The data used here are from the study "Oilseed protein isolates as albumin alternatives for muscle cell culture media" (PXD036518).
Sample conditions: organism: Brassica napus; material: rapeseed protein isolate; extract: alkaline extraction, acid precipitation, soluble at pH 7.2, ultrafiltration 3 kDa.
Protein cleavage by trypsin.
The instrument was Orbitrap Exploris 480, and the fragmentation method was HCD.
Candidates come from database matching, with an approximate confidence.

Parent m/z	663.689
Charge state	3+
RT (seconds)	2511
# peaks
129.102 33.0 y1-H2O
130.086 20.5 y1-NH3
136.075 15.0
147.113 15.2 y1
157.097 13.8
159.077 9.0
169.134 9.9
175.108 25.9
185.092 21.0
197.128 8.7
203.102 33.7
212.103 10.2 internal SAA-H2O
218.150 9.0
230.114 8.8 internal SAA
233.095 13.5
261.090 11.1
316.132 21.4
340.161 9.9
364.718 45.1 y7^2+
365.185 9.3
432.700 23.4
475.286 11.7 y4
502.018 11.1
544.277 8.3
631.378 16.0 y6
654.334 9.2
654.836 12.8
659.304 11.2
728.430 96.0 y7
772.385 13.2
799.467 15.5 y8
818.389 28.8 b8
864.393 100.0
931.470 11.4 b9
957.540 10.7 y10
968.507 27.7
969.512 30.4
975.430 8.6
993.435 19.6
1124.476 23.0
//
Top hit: SKLSEGTDITSAAPGVSLQK
Match probability: 0.90
Modified residues: none
Molecular formula: C84H145N23O32
Explained intensity: 39%
Cleavages seen: 8 of 19
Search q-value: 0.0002
Measured neutral mass: 1988.045 Da